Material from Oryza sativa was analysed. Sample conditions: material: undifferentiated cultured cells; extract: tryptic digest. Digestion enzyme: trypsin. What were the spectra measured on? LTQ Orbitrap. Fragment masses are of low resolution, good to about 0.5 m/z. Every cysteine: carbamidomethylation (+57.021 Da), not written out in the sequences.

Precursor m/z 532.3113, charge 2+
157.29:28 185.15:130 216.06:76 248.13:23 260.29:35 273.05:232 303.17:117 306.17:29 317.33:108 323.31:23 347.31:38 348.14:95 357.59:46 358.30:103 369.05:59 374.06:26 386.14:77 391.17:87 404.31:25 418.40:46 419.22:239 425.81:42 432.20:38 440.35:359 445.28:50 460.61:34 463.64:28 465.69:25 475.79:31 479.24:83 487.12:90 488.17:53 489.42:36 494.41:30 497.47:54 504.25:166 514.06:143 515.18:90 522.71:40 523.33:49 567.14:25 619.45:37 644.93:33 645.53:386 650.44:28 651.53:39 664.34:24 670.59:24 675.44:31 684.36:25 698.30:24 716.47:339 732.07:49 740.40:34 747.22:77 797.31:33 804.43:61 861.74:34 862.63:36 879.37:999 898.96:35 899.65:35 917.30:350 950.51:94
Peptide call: IAYALSQGIK (0.99)
Mods: none
Calculated monoisotopic mass: 1062.6073 Da
Error: +0.7 ppm
Share of listed intensity explained: 58%
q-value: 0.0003
Protein match: Os01g0841600 protein (Os01g0841600, Q8LR75)
Residues: 115-124
Taxon: Oryza sativa
Residues the ladder does not order: L5-S6
Annotation: 260.29 -> y2 | 317.33 -> y3 | 445.28 -> y4 | 645.53 -> y6 | 716.47 -> y7 | 879.37 -> y8 | 440.35 -> y8(2+) | 950.51 -> y9 | 475.79 -> y9(2+) | 185.15 -> b2 | 348.14 -> b3 | 419.22 -> b4 | 619.45 -> b6 | 804.43 -> b8 | 917.30 -> b9 | 391.17 -> a4 | 523.33 -> precursor-H2O(2+)